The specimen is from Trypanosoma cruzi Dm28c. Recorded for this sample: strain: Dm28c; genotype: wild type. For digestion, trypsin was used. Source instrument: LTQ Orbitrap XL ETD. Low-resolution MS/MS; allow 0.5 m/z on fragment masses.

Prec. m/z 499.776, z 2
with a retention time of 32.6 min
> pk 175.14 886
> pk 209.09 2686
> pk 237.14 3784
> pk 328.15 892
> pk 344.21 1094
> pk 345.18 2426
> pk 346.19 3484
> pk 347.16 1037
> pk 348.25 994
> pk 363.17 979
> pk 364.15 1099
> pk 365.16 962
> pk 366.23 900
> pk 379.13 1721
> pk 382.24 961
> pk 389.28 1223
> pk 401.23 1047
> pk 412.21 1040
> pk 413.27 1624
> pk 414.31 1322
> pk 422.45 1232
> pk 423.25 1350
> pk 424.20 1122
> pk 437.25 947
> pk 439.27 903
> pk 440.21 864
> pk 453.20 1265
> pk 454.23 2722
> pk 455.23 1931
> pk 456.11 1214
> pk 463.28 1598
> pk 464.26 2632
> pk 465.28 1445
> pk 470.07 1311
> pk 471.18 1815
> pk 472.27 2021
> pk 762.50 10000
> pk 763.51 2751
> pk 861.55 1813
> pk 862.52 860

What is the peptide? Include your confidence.
1. HVTEMLLR [highly likely, 95%]

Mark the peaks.
y1	175.14
a2	209.09
b2	237.14
y3	401.23
y6	762.50
y6 13C	763.51
y7	861.55
y7 13C	862.52

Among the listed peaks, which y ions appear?
y1, y3, y6 and y7.

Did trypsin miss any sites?
The peptide contains none.

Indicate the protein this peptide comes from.
Uncharacterized protein (TCDM_07430, V5AUM8), residues 219 to 226.